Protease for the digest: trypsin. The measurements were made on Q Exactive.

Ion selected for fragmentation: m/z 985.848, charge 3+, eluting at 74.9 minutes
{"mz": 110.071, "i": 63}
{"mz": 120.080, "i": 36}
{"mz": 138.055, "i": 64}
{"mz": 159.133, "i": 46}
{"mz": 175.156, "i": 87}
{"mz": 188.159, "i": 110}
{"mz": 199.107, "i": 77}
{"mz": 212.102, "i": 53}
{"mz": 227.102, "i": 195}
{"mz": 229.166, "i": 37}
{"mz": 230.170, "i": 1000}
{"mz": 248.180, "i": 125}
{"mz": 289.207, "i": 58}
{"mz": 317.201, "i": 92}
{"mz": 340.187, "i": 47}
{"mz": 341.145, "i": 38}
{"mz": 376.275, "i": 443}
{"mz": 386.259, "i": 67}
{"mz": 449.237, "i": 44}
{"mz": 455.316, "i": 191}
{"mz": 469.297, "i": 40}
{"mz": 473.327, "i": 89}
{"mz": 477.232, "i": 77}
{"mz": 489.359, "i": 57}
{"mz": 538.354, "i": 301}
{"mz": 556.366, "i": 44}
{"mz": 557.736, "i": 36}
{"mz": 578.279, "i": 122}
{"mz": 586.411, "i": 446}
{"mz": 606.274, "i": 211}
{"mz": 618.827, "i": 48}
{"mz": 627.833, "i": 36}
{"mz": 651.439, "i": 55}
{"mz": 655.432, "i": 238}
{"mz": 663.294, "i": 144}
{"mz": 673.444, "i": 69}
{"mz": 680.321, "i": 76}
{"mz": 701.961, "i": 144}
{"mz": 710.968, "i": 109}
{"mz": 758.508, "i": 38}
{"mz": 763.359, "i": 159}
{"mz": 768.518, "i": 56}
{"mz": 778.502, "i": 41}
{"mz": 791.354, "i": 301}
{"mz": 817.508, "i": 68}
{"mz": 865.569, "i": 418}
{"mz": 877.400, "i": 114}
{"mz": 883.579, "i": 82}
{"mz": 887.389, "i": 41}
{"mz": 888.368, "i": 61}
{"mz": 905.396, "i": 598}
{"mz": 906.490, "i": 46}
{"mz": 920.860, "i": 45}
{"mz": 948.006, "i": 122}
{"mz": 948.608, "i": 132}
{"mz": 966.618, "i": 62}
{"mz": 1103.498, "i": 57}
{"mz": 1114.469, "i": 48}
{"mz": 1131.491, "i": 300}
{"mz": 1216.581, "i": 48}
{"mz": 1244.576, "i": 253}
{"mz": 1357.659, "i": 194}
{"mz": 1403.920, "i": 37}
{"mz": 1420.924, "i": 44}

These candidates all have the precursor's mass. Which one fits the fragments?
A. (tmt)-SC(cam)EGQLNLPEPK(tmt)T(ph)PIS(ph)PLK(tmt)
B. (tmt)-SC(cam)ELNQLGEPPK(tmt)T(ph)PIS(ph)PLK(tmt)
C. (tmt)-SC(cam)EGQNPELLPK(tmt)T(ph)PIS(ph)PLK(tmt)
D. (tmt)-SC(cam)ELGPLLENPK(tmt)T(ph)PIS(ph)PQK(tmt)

Best fit: C

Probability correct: 99%
Fragment ions: internal PE-CO = 199.107, internal NP = 212.102, internal PE = 227.102, tag ion = 230.170, a1 = 289.207, b1 = 317.201, internal PEL = 340.187, internal NPE = 341.145, y1 = 376.275, a2 = 449.237, internal PK(tmt) = 455.316, b2 = 477.232, y2 = 489.359, a3 = 578.279, y3 = 586.411, b3 = 606.274, y4-H3PO4 = 655.432, b4 = 663.294, a5 = 763.359, y5-H3PO4 = 768.518, b5 = 791.354, y6-H3PO4 = 865.569, a6 = 877.400, b6-H2O = 887.389, b6-NH3 = 888.368, b6 = 905.396, b12^2 = 906.490, b13-H3PO4^2 = 948.006, a8 = 1103.498, b8-NH3 = 1114.469, b8 = 1131.491, a9 = 1216.581, b9 = 1244.576, b10 = 1357.659